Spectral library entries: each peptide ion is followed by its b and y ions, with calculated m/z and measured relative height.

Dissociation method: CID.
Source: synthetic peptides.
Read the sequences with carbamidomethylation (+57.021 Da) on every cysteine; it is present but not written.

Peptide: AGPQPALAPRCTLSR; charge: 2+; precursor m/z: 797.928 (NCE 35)
226.119: 19 b3; 262.151: 6 y2; 354.177: 12 b4; 375.235: 8 y3; 445.237: 9 y7++; 451.230: 5 b5; 476.283: 15 y4; 480.756: 12 y8++; 522.267: 16 b6; 537.298: 32 y9++;
560.290: 8 b11++; 572.816: 10 y10++; 621.343: 49 y11++; 635.351: 23 b7; 636.313: 26 y5; 667.356: 19 b13++; 685.372: 12 y12++; 706.388: 47 b8; 733.898: 100 y13++; 762.409: 55 y14++;
803.441: 1 b9; 889.467: 18 y7; 959.542: 14 b10; 960.504: 20 y8; 1073.588: 10 y9; 1119.573: 6 b11; 1144.625: 7 y10; 1220.620: 8 b12; 1241.678: 16 y11; 1333.704: 8 b13;
1369.737: 1 y12; 1420.737: 28 b14; 1466.790: 3 y13

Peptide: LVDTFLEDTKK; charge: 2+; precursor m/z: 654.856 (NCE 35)
213.160: 12 b2; 275.208: 2 y2; 310.666: 1 y5++; 328.187: 15 b3; 367.208: 1 y6++; 376.255: 15 y3; 429.234: 8 b4; 440.742: 3 y7++; 491.266: 34 y8++; 491.282: 34 y4;
548.780: 89 y9++; 576.303: 14 b5; 598.314: 24 y10++; 620.325: 33 y5; 689.387: 6 b6; 733.409: 65 y6; 818.429: 6 b7; 880.477: 43 y7; 933.456: 15 b8; 981.525: 35 y8;
1034.504: 7 b9; 1096.552: 100 y9; 1162.599: 5 b10; 1195.620: 2 y10

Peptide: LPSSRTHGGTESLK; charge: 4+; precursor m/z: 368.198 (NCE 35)
147.113: 1 y1; 174.118: 1 y3++; 211.144: 1 b2; 238.639: 1 y4++; 260.197: 1 y2; 260.477: 1 b7+++; 271.158: 1 b5++; 279.484: 1 b8+++; 289.163: 1 y5++; 298.491: 1 b9+++;
310.494: 1 y9+++; 317.674: 1 y6++; 332.174: 1 b10+++; 346.185: 1 y7++; 347.229: 2 y3; 362.528: 1 y10+++; 390.212: 1 b7++; 391.539: 1 y11+++; 404.199: 1 b12+++; 414.714: 1 y8++;
418.722: 1 b8++; 420.549: 7 y12+++; 441.893: 1 b13+++; 447.233: 16 b9++; 452.900: 100 y13+++; 476.271: 1 y4; 497.757: 1 b10++; 541.309: 1 b5; 543.289: 1 y10++; 562.278: 1 b11++;
577.319: 1 y5; 586.805: 1 y11++; 605.794: 1 b12++; 630.321: 1 y12++; 634.341: 1 y6; 662.336: 1 b13++; 678.847: 1 y13++; 691.362: 1 y7; 779.416: 1 b7; 929.469: 1 y9

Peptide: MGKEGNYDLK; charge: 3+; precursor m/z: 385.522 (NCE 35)
147.113: 3 y1; 159.086: 1 b3++; 188.116: 1 y3++; 189.069: 1 b2; 223.607: 1 b4++; 252.118: 1 b5++; 260.197: 55 y2; 269.647: 1 y4++; 309.139: 2 b6++; 317.164: 1 b3;
326.669: 1 y5++; 375.224: 2 y3; 390.671: 1 b7++; 419.701: 2 y7++; 446.207: 1 b4; 448.184: 62 b8++; 483.748: 4 y8++; 503.228: 5 b5; 504.726: 4 b9++; 512.259: 100 y9++;
538.287: 4 y4; 617.271: 1 b6; 652.330: 1 y5; 709.352: 1 y6; 780.334: 1 b7; 838.394: 2 y7; 895.361: 1 b8

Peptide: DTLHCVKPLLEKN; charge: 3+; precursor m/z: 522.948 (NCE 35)
217.082: 8 b2; 234.116: 5 b4++; 252.145: 2 y4++; 261.156: 7 y2; 314.131: 2 b5++; 330.166: 3 b3; 357.213: 48 y6++; 390.198: 7 y3; 421.261: 14 y7++; 467.225: 22 b4;
476.239: 16 b8++; 503.282: 24 y4; 532.781: 9 b9++; 550.810: 17 y9++; 589.324: 12 b10++; 616.366: 22 y5; 619.340: 100 y10++; 627.255: 24 b5; 653.845: 52 b11++; 675.882: 58 y11++;
713.419: 61 y6; 717.892: 89 b12++; 726.324: 60 b6; 726.406: 60 y12++; 841.514: 4 y7; 854.419: 18 b7; 940.583: 2 y8; 951.472: 1 b8; 1064.556: 1 b9; 1100.613: 2 y9;
1177.640: 2 b10; 1237.672: 1 y10; 1306.682: 1 b11